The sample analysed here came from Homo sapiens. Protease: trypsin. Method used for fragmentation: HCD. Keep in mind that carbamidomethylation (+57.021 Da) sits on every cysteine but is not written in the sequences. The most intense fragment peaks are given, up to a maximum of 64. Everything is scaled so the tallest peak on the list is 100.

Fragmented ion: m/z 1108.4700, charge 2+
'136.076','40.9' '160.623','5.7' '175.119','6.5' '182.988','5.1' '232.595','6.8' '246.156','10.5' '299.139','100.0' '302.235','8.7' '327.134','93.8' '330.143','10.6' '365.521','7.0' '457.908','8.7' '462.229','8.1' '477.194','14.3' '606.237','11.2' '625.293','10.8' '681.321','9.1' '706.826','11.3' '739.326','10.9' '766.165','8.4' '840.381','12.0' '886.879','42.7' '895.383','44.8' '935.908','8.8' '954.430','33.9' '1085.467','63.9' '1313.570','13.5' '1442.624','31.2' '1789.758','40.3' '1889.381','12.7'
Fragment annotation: 175.119 = y1 +R; 246.156 = y2 +A; 462.229 = y4 +SE; 625.293 = y5 +Y; 739.326 = y6 +N; 840.381 = y7 +T; 954.430 = y8 +N; 1085.467 = y9 +M; 1313.570 = y11 +EV; 1442.624 = y12 +E; 1789.758 = y15 +PSY; 895.383 = y15²⁺; 327.134 = b2 +YY; 886.879 = y15-NH3²⁺; 935.908 = y16-H2O²⁺; 299.139 = a2; 330.143 = int(NTN); 477.194 = int(PSYE); 606.237 = int(PSYEE); 136.076 = immonium Y
Ranking:
1. YYVPSYEEVMNTNYSEAR at M+1 | 90%
Mods: none; Formula: C98H139N23O34S; Matched intensity: 88%; Bonds covered: 12 of 17; Precursor neutral mass: 2214.925 Da (M+1 peak); Residues whose order the peaks leave open: P4-Y6, E8-V9, S15-E16